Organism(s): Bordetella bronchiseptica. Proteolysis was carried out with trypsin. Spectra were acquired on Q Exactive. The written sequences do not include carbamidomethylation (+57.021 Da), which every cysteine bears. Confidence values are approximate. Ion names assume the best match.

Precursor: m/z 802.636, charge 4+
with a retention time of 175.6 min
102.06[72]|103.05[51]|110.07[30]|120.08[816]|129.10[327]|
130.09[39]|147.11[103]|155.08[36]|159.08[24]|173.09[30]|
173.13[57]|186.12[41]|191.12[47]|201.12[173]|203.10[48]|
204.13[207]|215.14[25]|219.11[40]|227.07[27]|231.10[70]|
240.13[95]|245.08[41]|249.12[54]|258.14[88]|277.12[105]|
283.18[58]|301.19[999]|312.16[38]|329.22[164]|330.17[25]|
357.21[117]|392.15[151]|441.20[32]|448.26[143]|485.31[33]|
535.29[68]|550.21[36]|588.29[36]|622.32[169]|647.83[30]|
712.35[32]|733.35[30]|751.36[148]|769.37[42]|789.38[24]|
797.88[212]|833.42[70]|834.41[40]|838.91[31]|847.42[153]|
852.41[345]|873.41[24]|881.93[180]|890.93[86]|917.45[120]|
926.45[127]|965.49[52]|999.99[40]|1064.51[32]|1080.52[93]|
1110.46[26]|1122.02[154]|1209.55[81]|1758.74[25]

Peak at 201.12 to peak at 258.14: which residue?
The difference is 57.02, which corresponds to glycine (G), residue mass 57.02.

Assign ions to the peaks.
- 102.06: immonium E
- 110.07: immonium H
- 120.08: immonium F
- 129.10: y1-H2O
- 130.09: y1-NH3
- 147.11: y1
- 155.08: PG internal
- 159.08: TG internal
- 173.13: a2
- 186.12: y2-H2O
- 191.12: AF-CO internal
- 201.12: b2
- 203.10: TE-CO internal
- 204.13: y2
- 215.14: IT internal
- 219.11: AF internal
- 227.07: ED-H2O internal
- 231.10: TE internal
- 240.13: b3-H2O
- 245.08: ED internal
- 249.12: FE-CO internal
- 258.14: b3
- 277.12: FE internal
- 283.18: y3-H2O
- 301.19: y3
- 312.16: DIT-H2O internal
- 329.22: a4
- 330.17: DIT internal
- 357.21: b4
- 392.15: FED internal
- 448.26: y4
- 485.31: b5
- 535.29: y5
- 622.32: y6
- 647.83: b12^2+
- 712.35: b13^2+
- 733.35: y7-H2O
- 751.36: y7
- 769.37: b14^2+
- 789.38: b15-NH3^2+
- 797.88: b15^2+
- 838.91: b16-NH3^2+
- 847.42: b16^2+
- 852.41: y8
- 881.93: b17-H2O^2+
- 890.93: b17^2+
- 917.45: b18-H2O^2+
- 926.45: b18^2+
- 965.49: y9
- 999.99: b19^2+
- 1064.51: b20^2+
- 1080.52: y10
- 1122.02: b21^2+

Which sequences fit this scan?
VTGVKPGFNQHEENGVSAFEDITESSFPGK
Reliability: 99%

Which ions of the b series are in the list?
b2, b3, b4, b5, b12, b13, b14, b15, b16, b17, b18, b19, b20 and b21.

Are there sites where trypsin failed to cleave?
Missed cleavages: none.

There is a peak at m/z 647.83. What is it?
The m/z 647.83 peak is b12^2+, meaning the first 12 residues (VTGVKPGFNQHE), charge 2+.